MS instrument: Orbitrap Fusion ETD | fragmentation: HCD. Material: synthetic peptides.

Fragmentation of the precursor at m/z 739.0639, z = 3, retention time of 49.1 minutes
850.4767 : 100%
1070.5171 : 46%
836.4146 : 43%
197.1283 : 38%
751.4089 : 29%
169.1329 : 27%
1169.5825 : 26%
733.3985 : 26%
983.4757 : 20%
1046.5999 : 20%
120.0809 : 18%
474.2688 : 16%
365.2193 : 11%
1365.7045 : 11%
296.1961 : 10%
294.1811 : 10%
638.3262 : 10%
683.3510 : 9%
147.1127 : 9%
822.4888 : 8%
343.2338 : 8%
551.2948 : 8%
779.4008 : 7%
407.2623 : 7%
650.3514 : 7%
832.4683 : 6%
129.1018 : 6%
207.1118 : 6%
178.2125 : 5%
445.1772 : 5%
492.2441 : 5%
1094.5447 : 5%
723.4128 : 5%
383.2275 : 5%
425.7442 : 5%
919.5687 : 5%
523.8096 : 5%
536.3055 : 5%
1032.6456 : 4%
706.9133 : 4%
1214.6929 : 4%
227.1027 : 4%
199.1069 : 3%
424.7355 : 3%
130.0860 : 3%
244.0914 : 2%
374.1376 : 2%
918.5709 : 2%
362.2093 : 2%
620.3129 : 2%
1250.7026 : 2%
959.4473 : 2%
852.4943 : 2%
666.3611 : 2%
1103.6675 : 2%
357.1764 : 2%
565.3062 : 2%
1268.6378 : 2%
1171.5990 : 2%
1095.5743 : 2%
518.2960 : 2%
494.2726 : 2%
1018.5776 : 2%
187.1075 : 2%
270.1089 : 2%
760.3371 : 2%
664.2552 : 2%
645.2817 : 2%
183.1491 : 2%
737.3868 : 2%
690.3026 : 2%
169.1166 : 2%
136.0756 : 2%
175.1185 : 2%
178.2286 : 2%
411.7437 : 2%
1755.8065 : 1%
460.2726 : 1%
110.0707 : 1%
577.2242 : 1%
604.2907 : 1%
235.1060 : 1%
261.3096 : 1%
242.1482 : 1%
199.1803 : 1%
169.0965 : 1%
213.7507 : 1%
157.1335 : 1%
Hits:
1. ALTHGASLVPVVSFGENELFK [very strong, 99%]
Modified residues: none | Chemical formula: C102H159N25O30 | Calculated mass: 2214.1685 Da | Mass error: +0.6 ppm | Cleavages seen: 15 of 20 | Neutral mass: 2214.170 Da | Specificity: one end was not made by the enzyme | Residues whose order the peaks leave open: A1-A6
Ions assigned:
H immonium: 110.0707
F immonium: 120.0809
y1-H2O: 129.1018
y1-NH3: 130.0860
y1: 147.1127
a2: 157.1335
internal VS-H2O: 169.0965
internal VP-CO: 169.1329
internal VS: 187.1075
internal VP: 197.1283
internal SF-CO: 207.1118
internal SF: 235.1060
internal EN: 244.0914
y2: 294.1811
internal VPV: 296.1961
internal NEL: 357.1764
internal PVVS: 383.2275
y3: 407.2623
b9++: 425.7442
b10++: 474.2688
y8++: 492.2441
y4-H2O: 518.2960
b11++: 523.8096
y4: 536.3055
b6: 551.2948
b7-H2O: 620.3129
b7: 638.3262
y5: 650.3514
y12++: 683.3510
a8: 723.4128
b8: 751.4089
y6: 779.4008
a9: 822.4888
b9-H2O: 832.4683
y7: 836.4146
b9: 850.4767
y8: 983.4757
b11: 1046.5999
y9: 1070.5171
y10: 1169.5825
b13-H2O: 1214.6929
y11: 1268.6378
y12: 1365.7045